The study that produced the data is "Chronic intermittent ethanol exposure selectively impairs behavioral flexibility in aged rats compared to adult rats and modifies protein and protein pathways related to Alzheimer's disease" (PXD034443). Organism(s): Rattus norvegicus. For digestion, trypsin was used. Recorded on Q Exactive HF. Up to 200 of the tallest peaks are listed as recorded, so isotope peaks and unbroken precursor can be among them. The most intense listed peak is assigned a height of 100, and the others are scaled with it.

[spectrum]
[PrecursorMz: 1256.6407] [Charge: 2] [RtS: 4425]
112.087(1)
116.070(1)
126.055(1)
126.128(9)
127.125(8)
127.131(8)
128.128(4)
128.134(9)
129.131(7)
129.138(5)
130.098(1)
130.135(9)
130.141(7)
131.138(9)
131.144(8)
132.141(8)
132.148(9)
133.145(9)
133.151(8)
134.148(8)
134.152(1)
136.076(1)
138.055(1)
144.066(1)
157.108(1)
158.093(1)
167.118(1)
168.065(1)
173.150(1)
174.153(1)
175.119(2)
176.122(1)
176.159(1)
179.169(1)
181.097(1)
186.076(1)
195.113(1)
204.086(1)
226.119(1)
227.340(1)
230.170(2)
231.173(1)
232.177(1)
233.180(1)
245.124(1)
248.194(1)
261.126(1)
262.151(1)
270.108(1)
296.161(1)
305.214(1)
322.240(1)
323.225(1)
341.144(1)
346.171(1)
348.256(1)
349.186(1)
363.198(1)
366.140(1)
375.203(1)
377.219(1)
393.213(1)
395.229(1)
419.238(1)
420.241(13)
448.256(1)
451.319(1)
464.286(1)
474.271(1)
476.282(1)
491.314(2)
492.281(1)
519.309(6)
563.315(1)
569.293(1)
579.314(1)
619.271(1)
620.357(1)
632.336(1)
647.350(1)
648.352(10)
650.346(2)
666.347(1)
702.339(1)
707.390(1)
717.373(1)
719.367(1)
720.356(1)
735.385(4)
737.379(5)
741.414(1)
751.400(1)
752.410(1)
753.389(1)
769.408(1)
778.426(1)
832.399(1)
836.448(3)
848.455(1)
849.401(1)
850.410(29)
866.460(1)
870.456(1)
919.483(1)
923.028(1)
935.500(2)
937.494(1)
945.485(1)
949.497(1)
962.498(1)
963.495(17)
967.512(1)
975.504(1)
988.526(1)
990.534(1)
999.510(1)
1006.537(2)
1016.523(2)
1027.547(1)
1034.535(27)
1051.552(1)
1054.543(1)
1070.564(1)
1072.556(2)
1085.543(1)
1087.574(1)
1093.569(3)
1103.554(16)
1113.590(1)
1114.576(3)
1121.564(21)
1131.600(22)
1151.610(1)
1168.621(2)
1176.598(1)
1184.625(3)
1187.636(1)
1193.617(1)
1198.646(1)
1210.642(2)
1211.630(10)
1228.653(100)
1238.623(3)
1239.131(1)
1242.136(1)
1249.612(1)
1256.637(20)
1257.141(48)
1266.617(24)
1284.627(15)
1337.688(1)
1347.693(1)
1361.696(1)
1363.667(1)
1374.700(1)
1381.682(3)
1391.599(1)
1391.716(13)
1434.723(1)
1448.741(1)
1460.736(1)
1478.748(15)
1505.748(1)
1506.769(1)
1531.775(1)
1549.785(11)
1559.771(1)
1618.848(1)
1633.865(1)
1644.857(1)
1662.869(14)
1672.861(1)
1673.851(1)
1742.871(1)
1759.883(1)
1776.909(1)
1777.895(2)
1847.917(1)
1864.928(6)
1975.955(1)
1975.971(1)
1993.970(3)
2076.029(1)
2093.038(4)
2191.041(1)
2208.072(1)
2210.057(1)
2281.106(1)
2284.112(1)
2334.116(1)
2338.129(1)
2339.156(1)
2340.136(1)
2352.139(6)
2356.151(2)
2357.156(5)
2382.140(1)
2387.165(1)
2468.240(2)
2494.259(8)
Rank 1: [TMTpro]-DVESDLASYPPPTVSSSLTSR
Assignment confidence: 99%
Next best: none close
Mods: a TMTpro tag on the N-terminus
Formula: C102[13C]7H175N25[15N]2O40
Calculated mass: 2511.2665 Da
Error: +0.1 ppm
Explained intensity: 88%
Cleavages seen: 19 of 20
Protein's organism: Rattus norvegicus
Neutral mass: 2511.267 Da
Explained peaks:
175.119  y1
262.151  y2
363.198  y3
476.282  y4
563.315  y5
650.346  y6
737.379  y7
836.448  y8
937.494  y9
1131.600  y11
1228.653  y12
1391.716  y13
1549.785  y15
1662.869  y16
1777.895  y17
1864.928  y18
1993.970  y19
2093.038  y20
420.241  b1
519.309  b2
648.352  b3
735.385  b4
850.410  b5
963.495  b6
1034.535  b7
1121.564  b8
1284.627  b9
1381.682  b10
157.108  y1-H2O
158.093  y1-NH3
245.124  y2-NH3
346.171  y3-NH3
632.336  y6-H2O
719.367  y7-H2O
720.356  y7-NH3
919.483  y9-H2O
1113.590  y11-H2O
1114.576  y11-NH3
1210.642  y12-H2O
1211.630  y12-NH3
1374.700  y13-NH3
1531.775  y15-H2O
1644.857  y16-H2O
1759.883  y17-H2O
1847.917  y18-NH3
1975.955  y19-H2O
2076.029  y20-NH3
717.373  b4-H2O
832.399  b5-H2O
945.485  b6-H2O
1016.523  b7-H2O
1103.554  b8-H2O
1266.617  b9-H2O
1363.667  b10-H2O
491.314  a2
620.357  a3
707.390  a4
935.500  a6
1006.537  a7
1093.569  a8
1256.637  prec(2+)
167.118  internal PP-CO
195.113  internal PP
261.126  internal YP
296.161  internal PPT
393.213  internal PPPT
395.229  internal PPTV
492.281  internal PPPTV
569.293  internal PPTVSS
579.314  internal PPPTVS
112.087  R-NH3 immonium
136.076  Y immonium
305.214  cleaved tag
126.128  reporter
127.125  reporter
127.131  reporter
128.128  reporter
128.134  reporter
129.131  reporter
129.138  reporter
130.135  reporter
130.141  reporter
131.138  reporter
131.144  reporter
132.141  reporter
132.148  reporter
133.145  reporter
133.151  reporter
134.148  reporter
134.152  reporter
176.122  y1 M+1
1257.141  prec(2+) M+1